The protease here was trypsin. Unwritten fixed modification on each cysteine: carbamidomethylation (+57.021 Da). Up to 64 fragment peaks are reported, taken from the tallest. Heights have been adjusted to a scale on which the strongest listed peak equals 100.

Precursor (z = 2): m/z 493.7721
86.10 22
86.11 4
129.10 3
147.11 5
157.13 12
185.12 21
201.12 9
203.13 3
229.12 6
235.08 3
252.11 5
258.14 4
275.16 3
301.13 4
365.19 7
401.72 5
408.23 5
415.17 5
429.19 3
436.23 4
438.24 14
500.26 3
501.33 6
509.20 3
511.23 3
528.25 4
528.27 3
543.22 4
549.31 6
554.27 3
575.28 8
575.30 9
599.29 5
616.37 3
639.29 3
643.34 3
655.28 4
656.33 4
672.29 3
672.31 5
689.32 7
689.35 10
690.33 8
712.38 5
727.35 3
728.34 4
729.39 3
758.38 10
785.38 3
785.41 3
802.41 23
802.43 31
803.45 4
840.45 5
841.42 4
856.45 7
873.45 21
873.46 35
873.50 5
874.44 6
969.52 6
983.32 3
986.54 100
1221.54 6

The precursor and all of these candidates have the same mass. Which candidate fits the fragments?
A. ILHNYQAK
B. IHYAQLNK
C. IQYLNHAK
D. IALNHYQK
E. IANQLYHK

Final answer: D, IALNHYQK. Matched ions (b and y): 2 for A, 2 for B, 2 for C, 11 for D and 5 for E.

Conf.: high
Matched peaks:
873.46: y7
802.43: y6
86.10: L/I immonium
185.12: b2
438.24: y3
157.13: a2
689.35: y5
575.30: y4
856.45: y7-NH3
549.31: b5
712.38: b6
401.72: y6++
672.31: y5-NH3
840.45: b7
436.23: internal ALNH
785.41: y6-NH3
275.16: b5++
429.19: internal HYQ